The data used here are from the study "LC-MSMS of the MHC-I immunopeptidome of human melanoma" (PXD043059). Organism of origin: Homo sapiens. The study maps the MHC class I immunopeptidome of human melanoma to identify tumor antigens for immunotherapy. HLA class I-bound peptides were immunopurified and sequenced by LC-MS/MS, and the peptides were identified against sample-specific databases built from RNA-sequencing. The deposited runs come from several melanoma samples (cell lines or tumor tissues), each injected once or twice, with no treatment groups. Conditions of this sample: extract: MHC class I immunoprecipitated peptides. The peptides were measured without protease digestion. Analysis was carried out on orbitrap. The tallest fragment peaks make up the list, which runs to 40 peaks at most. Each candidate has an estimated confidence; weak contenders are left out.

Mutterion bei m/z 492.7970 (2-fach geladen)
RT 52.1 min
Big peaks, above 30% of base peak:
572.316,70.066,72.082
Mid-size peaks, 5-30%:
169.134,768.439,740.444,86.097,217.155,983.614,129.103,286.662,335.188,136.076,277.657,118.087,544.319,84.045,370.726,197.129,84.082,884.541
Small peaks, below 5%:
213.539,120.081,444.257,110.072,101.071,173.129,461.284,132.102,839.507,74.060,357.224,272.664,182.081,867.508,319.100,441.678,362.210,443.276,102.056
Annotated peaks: {"70.066": "imm. P", "72.082": "imm. V", "84.045": "imm. Q-NH3", "86.097": "imm. L/I", "101.071": "imm. Q", "118.087": "y1", "169.134": "internal PV-CO", "197.129": "internal PV", "217.155": "y2", "277.657": "b5-H2O++", "286.662": "b5++", "335.188": "b6++", "357.224": "b3", "444.257": "b4", "544.319": "a5", "572.316": "b5", "740.444": "a7", "768.439": "b7", "839.507": "a8", "867.508": "b8"}
Proposed peptide: RLSSQPVVV
Match confidence: 99%
Mods: none | Elemental formula: C43H77N13O13 | Monoisotopic mass: 983.5764 Da | Precursor error: +3.1 ppm | Intensity explained: 80% | Bond coverage: 6 of 8 | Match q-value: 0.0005 | From protein: E3 ubiquitin-protein ligase HERC2 (HERC2, O95714) | Measured neutral mass: 983.579 Da | Order taken from the database: R1-S3